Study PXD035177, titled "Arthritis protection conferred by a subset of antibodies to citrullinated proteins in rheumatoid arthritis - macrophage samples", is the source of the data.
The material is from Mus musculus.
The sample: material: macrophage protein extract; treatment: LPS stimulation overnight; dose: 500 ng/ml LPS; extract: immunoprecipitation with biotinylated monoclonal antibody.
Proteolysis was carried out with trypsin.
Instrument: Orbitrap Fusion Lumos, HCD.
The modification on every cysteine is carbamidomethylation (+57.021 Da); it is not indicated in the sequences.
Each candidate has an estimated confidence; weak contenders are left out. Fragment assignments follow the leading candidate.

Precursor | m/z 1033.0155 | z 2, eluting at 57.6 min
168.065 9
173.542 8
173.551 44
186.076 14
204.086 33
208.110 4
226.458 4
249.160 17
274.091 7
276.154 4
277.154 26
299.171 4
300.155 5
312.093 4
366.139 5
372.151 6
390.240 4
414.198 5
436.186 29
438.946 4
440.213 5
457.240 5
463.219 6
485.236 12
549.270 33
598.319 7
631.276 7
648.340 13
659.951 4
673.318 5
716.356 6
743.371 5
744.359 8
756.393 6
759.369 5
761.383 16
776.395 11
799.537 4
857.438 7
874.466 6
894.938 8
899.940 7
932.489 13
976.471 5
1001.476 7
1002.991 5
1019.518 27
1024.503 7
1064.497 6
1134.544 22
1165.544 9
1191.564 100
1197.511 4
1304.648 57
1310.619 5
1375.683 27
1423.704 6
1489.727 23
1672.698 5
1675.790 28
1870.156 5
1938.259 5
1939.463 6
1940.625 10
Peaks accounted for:
276.154,y(2)
436.186,y(3)
549.270,y(4)
648.340,y(5)
776.395,y(6)
932.489,y(8)
1019.518,y(9)
1134.544,y(10)
1191.564,y(11)
1304.648,y(12)
1375.683,y(13)
1489.727,y(14)
1675.790,y(16)
894.938,y(17)++
976.471,y(18)++
277.154,b(2)
390.240,b(3)
761.383,b(7)
874.466,b(8)
759.369,y(6)-NH3
673.318,b(6)-NH3
743.371,b(7)-H2O
744.359,b(7)-NH3
857.438,b(8)-NH3
249.160,a(2)
1024.503,prec-NH3++
299.171,int. NAL
300.155,int. IGE
372.151,int. GENA
414.198,int. IGEN
463.219,int. YIGE
Putative peptide: LYIGENALGDSGVQVLCEK [near certain]
Mods: only the fixed ones
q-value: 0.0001
Residues whose order the peaks leave open: G4-E5, G12-V13, E18-K19